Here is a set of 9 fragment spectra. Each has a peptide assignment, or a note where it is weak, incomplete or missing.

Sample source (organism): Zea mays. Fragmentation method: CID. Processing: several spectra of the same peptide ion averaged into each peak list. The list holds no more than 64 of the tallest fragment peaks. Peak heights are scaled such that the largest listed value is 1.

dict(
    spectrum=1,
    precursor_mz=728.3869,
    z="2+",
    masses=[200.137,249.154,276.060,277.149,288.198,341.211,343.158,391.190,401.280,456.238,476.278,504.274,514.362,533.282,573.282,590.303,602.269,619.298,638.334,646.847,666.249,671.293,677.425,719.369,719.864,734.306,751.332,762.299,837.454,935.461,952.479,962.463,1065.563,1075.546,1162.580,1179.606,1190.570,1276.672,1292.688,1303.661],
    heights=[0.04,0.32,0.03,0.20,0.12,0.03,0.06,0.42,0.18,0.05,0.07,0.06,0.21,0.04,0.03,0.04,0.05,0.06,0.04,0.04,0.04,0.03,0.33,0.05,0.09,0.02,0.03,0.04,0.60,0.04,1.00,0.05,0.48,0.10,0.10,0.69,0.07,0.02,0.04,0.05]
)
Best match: YLNLDC(cam)YLILR, 99%
Ions assigned: 288.198 y2 | 401.280 y3 | 514.362 y4 | 677.425 y5 | 837.454 y6 | 952.479 y7 | 1065.563 y8 | 533.282 y8 2+ | 1179.606 y9 | 590.303 y9 2+ | 1292.688 y10 | 646.847 y10 2+ | 277.149 b2 | 391.190 b3 | 504.274 b4 | 619.298 b5 | 935.461 y7-NH3 | 1162.580 y9-NH3 | 638.334 y10-NH3 2+ | 602.269 b5-NH3 | 762.299 b6-NH3 | 249.154 a2 | 476.278 a4 | 719.369 precursor-H2O 2+ | 719.864 precursor-NH3 2+ | 276.060 internal DC(cam) | 341.211 internal LNL | 343.158 internal NLD | 456.238 internal LNLD

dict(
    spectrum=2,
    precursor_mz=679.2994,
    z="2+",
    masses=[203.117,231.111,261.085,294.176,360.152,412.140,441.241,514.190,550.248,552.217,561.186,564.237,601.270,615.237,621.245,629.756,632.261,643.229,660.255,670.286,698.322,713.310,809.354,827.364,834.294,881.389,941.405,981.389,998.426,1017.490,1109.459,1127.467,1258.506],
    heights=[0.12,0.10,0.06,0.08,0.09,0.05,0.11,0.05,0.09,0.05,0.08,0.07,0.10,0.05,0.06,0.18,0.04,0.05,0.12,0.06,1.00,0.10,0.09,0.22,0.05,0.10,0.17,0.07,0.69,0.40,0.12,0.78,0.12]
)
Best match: VMEGNEPC(cam)FFK, 99%
Ions assigned: 294.176 y2 | 441.241 y3 | 601.270 y4 | 698.322 y5 | 827.364 y6 | 941.405 y7 | 998.426 y8 | 1127.467 y9 | 564.237 y9 2+ | 1258.506 y10 | 629.756 y10 2+ | 231.111 b2 | 360.152 b3 | 660.255 b6 | 809.354 y6-H2O | 981.389 y8-NH3 | 1109.459 y9-H2O | 621.245 y10-NH3 2+ | 514.190 b5-NH3 | 643.229 b6-NH3 | 203.117 a2 | 632.261 a6 | 670.286 precursor-H2O 2+ | 261.085 internal ME | 552.217 internal PC(cam)FF

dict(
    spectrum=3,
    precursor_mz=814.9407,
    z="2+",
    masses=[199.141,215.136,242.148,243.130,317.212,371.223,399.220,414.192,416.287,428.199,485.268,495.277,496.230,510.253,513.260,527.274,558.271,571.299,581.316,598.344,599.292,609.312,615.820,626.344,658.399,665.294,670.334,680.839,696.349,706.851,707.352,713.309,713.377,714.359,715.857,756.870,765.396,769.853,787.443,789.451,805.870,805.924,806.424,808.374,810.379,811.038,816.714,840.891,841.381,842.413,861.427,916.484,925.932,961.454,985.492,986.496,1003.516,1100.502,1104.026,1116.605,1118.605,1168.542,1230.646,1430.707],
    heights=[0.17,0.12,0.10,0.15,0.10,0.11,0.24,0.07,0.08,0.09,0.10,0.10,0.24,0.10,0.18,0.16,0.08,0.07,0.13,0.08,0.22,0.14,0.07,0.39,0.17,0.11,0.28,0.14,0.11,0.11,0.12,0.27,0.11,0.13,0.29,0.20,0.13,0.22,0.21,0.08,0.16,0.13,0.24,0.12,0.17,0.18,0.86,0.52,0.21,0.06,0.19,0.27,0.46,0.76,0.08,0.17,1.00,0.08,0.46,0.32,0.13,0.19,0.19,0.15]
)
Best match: VVAENLSEEEIVGLK, 99%
Ions assigned: 317.212 y3 | 416.287 y4 | 658.399 y6 | 787.443 y7 | 916.484 y8 | 1003.516 y9 | 1116.605 y10 | 1230.646 y11 | 615.820 y11 2+ | 1430.707 y13 | 715.857 y13 2+ | 765.396 y14 2+ | 199.141 b2 | 399.220 b4 | 513.260 b5 | 626.344 b6 | 713.377 b7 | 842.413 b8 | 1100.502 b10 | 985.492 y9-H2O | 986.496 y9-NH3 | 706.851 y13-H2O 2+ | 707.352 y13-NH3 2+ | 756.870 y14-NH3 2+ | 496.230 b5-NH3 | 609.312 b6-NH3 | 696.349 b7-NH3 | 371.223 a4 | 485.268 a5 | 598.344 a6 | 805.924 precursor-H2O 2+ | 806.424 precursor-NH3 2+ | 215.136 internal EI-CO | 243.130 internal EI | 414.192 internal VAEN

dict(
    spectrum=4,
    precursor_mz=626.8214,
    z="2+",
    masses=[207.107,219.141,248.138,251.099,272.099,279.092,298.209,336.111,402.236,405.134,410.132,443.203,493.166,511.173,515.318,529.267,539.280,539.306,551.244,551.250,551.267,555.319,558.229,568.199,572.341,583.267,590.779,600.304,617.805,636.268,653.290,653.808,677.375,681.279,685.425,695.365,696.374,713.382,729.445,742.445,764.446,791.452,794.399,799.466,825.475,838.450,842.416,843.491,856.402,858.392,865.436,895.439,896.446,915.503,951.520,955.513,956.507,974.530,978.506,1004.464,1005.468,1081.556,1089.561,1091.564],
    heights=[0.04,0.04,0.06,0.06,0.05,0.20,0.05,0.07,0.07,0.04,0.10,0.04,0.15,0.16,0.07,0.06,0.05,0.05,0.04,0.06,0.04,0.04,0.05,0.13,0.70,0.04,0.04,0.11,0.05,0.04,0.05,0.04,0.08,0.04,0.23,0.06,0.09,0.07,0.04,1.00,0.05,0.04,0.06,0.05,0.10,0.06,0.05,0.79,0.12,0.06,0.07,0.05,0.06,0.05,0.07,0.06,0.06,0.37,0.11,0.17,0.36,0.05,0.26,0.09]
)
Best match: YDMTGIGLNLR, 99%
Ions assigned: 402.236 y3 | 515.318 y4 | 572.341 y5 | 685.425 y6 | 742.445 y7 | 843.491 y8 | 974.530 y9 | 1089.561 y10 | 279.092 b2 | 410.132 b3 | 511.173 b4 | 568.199 b5 | 681.279 b6 | 555.319 y5-NH3 | 825.475 y8-H2O | 956.507 y9-H2O | 493.166 b4-H2O | 251.099 a2 | 653.290 a6 | 617.805 precursor-H2O 2+ | 405.134 internal DMTG

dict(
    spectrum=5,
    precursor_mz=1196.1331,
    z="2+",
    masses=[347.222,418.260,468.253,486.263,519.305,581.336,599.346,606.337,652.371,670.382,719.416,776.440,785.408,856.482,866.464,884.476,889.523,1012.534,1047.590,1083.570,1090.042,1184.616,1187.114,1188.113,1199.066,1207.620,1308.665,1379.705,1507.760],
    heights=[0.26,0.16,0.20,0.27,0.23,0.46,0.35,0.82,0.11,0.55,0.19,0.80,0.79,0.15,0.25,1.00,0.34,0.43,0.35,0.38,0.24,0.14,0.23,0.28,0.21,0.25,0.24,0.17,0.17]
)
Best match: VIWSLADVQATC(cam)GTLGLSTATVK, 99%
Ions assigned: 347.222 y3 | 418.260 y4 | 519.305 y5 | 606.337 y6 | 719.416 y7 | 776.440 y8 | 889.523 y9 | 1047.590 y11 | 1207.620 y12 | 1308.665 y13 | 1379.705 y14 | 1507.760 y15 | 1090.042 y21 2+ | 486.263 b4 | 599.346 b5 | 670.382 b6 | 785.408 b7 | 884.476 b8 | 1012.534 b9 | 1083.570 b10 | 1184.616 b11 | 468.253 b4-H2O | 581.336 b5-H2O | 652.371 b6-H2O | 866.464 b8-H2O | 856.482 a8 | 1187.114 precursor-H2O 2+

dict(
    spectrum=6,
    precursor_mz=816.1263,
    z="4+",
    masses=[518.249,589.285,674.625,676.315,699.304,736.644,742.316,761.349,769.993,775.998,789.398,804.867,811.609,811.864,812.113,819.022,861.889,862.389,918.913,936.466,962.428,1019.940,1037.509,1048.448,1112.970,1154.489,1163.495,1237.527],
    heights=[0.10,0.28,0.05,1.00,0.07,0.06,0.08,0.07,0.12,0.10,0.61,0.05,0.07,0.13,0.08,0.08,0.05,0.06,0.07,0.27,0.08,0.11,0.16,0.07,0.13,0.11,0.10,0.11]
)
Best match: VYAHAHDYHINSISNNSDGETFISADDLR, 90%
Ions assigned: 518.249 y4 | 589.285 y5 | 676.315 y6 | 789.398 y7 | 936.466 y8 | 1037.509 y9 | 761.349 b13 2+ | 804.867 b14 2+ | 861.889 b15 2+ | 918.913 b16 2+ | 962.428 b17 2+ | 1019.940 b18 2+ | 1048.448 b19 2+ | 699.304 b19 3+ | 1112.970 b20 2+ | 742.316 b20 3+ | 1163.495 b21 2+ | 775.998 b21 3+ | 1154.489 b21-H2O 2+ | 811.609 precursor-H2O 4+ | 811.864 precursor-NH3 4+ | 812.113 precursor-NH3 4+ M+1 | 862.389 b15 2+ M+1

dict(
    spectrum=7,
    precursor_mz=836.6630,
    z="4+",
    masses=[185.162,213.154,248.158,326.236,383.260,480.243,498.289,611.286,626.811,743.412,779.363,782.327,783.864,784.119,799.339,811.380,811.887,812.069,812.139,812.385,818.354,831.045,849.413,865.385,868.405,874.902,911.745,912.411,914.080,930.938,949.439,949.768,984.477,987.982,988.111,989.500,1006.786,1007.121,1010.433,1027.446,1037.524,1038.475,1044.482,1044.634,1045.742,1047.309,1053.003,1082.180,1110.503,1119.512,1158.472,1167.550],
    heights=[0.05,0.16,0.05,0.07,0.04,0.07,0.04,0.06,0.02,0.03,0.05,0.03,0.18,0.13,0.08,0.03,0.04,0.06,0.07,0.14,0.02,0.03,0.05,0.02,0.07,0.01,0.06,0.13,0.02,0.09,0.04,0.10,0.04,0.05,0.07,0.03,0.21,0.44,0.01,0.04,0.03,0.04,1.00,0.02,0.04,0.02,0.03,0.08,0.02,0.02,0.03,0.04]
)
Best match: VIIGDIMIDHSGPMLETHLLMDIGMMTMTK, 90%
Ions assigned: 248.158 y2 | 480.243 y4 | 611.286 y5 | 799.339 y7 | 912.411 y8 | 1027.446 y9 | 1158.472 y10 | 811.887 y14 2+ | 911.745 y24 3+ | 949.439 y25 3+ | 1006.786 y27 3+ | 1044.482 y28 3+ | 1082.180 y29 3+ | 213.154 b2 | 326.236 b3 | 383.260 b4 | 498.289 b5 | 811.380 b22 3+ | 782.327 y7-NH3 | 1010.433 y9-NH3 | 1038.475 y18-NH3 2+ | 1110.503 y20-NH3 2+ | 185.162 a2 | 949.768 y25 3+ M+1 | 1007.121 y27 3+ M+1

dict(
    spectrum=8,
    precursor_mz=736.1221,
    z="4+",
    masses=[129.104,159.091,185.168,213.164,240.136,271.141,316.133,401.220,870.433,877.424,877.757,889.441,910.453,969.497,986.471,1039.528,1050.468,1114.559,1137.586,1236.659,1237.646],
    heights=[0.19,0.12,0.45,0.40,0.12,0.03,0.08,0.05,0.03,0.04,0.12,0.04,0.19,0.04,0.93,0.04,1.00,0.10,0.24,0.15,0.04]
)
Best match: VLVNGWAIGRDPAVWEKPEEFM(ox)PER, 60%
Ions assigned: 401.220 y3 | 1050.468 y8 | 877.424 y22 3+ | 910.453 y23 3+ | 213.164 b2 | 986.471 y8-CH4SO | 1114.559 y9-CH4SO | 185.168 a2 | 271.141 internal VNG | 316.133 internal WE | 159.091 imm W | 877.757 y22 3+ M+1

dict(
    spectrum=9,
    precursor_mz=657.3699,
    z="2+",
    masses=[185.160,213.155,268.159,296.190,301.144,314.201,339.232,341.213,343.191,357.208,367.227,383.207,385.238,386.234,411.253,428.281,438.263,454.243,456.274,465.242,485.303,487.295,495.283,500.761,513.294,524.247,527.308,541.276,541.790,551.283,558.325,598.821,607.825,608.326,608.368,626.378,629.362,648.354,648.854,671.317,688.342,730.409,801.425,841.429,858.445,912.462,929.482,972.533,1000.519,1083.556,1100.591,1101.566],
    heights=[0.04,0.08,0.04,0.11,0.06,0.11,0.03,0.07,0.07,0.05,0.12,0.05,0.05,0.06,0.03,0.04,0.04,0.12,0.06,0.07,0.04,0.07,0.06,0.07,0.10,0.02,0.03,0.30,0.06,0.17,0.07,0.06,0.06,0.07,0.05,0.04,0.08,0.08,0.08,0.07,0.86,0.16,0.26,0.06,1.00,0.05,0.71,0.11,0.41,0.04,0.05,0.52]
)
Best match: VLTAAGIFSAAHR, 99%
Ions assigned: 383.207 y3 | 454.243 y4 | 541.276 y5 | 688.342 y6 | 801.425 y7 | 858.445 y8 | 929.482 y9 | 465.242 y9 2+ | 1000.519 y10 | 500.761 y10 2+ | 1101.566 y11 | 551.283 y11 2+ | 607.825 y12 2+ | 213.155 b2 | 314.201 b3 | 385.238 b4 | 456.274 b5 | 513.294 b6 | 626.378 b7 | 524.247 y5-NH3 | 671.317 y6-NH3 | 841.429 y8-NH3 | 912.462 y9-NH3 | 1083.556 y11-H2O | 598.821 y12-H2O 2+ | 296.190 b3-H2O | 367.227 b4-H2O | 438.263 b5-H2O | 495.283 b6-H2O | 608.368 b7-H2O | 185.160 a2 | 428.281 a5 | 485.303 a6 | 648.354 precursor-H2O 2+ | 648.854 precursor-NH3 2+ | 301.144 internal TAAG | 357.208 internal LTAA | 608.326 y12 2+ M+1